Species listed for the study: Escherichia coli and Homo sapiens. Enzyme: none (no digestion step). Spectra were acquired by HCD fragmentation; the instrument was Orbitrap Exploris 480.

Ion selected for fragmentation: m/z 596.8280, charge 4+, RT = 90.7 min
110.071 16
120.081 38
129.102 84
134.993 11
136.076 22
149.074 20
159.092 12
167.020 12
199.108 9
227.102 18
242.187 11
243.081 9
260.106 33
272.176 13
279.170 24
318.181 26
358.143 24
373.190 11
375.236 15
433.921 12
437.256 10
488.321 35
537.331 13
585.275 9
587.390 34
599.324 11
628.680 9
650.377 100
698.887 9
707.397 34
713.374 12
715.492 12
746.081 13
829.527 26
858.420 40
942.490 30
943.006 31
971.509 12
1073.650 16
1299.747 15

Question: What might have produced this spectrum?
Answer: MQLKPMEINPEMLNKVLSRL (99%)

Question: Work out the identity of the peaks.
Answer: {"199.108": "int(PE-CO)", "227.102": "int(PE)", "242.187": "int(LK)", "243.081": "b2-NH3", "260.106": "b2", "358.143": "int(PME)", "373.190": "b3", "375.236": "y3", "433.921": "y11(3+)", "488.321": "y4", "537.331": "y9(2+)", "585.275": "int(PMEIN)", "587.390": "y5", "628.680": "y16(3+)", "650.377": "y11(2+)", "698.887": "y12-NH3(2+)", "707.397": "y12(2+)", "715.492": "y6", "829.527": "y7", "858.420": "b7", "971.509": "b8", "1073.650": "y9", "1299.747": "y11"}

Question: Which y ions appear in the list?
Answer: y3, y4, y5, y6, y7, y9, y11, y12 and y16.

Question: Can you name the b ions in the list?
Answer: b2, b3, b7 and b8.

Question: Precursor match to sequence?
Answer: m/z calculated: 596.8270. Resulting error: +1.6 ppm.

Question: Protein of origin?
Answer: Ubiquitin carboxyl-terminal hydrolase isozyme L1 (UCHL1, P09936, Homo sapiens), residues 1 to 20.